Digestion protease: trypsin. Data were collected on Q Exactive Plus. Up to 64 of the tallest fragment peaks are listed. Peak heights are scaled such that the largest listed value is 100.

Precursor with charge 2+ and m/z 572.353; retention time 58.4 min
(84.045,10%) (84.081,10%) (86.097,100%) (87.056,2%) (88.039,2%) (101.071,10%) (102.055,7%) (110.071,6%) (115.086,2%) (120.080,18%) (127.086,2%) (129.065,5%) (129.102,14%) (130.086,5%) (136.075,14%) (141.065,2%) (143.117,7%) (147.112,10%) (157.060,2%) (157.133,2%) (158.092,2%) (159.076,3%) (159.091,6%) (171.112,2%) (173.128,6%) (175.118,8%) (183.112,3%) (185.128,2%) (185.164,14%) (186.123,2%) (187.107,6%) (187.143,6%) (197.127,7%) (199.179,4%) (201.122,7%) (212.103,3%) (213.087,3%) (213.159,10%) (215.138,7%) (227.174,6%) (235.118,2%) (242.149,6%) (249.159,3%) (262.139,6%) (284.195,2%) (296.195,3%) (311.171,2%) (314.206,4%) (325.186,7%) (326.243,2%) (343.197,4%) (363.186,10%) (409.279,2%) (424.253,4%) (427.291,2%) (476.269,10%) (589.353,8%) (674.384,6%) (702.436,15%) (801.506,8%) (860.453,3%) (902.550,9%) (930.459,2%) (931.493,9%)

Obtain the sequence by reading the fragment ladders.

The precursor ion at m/z 572.353 carries charge 2+, so its neutral mass is 1142.691 Da.

y ladder (C-terminus first), start = water + proton (19.018):
y1 147.112: +128.094 = K
y2 262.139: +115.027 = D
y3 363.186: +101.047 = T
y4 476.269: +113.083 = L/I
y5 589.353: +113.084 = L/I
y6 702.436: +113.083 = L/I
y7 801.506: +99.070 = V
y8 902.550: +101.044 = T
Beyond the last y ion, up to the whole peptide (MH+): 241.15 = possibly L/I + Q

b series, read from the N-terminus, beginning at a proton (1.007):
b? 129.065: +128.058 = possibly Q, or A + G
b? 242.149: +113.084 = L/I
b? 343.197: +101.048 = T

From these steps alone: (128.058 Da)LTVLLLTDK. Mass does not tell L from I, so L stands for either.

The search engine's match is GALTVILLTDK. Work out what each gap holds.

GA accounts for the 128.058 gap (calc. 128.059).
Peptide mass: 1142.691 Da (calculated).

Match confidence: 0.99
Assigned peaks: 84.081 -> immonium K-NH3 | 86.097 -> immonium L/I | 88.039 -> immonium D | 101.071 -> a2 | 129.065 -> b2 | 129.102 -> y1-H2O | 130.086 -> y1-NH3 | 147.112 -> y1 | 157.133 -> AL-CO internal | 173.128 -> TV-CO internal | 183.112 -> TV-H2O internal | 185.128 -> AL internal | 185.164 -> VI-CO internal | 187.143 -> LT-CO internal | 197.127 -> LT-H2O internal | 199.179 -> IL-CO internal | 201.122 -> TV internal | 213.159 -> VI internal | 215.138 -> LT internal | 227.174 -> IL internal | 242.149 -> b3 | 262.139 -> y2 | 296.195 -> LTV-H2O internal | 314.206 -> LTV internal | 325.186 -> b4-H2O | 326.243 -> VIL internal | 343.197 -> b4 | 363.186 -> y3 | 424.253 -> b5-H2O | 427.291 -> LTVI internal | 476.269 -> y4 | 589.353 -> y5 | 702.436 -> y6 | 801.506 -> y7 | 902.550 -> y8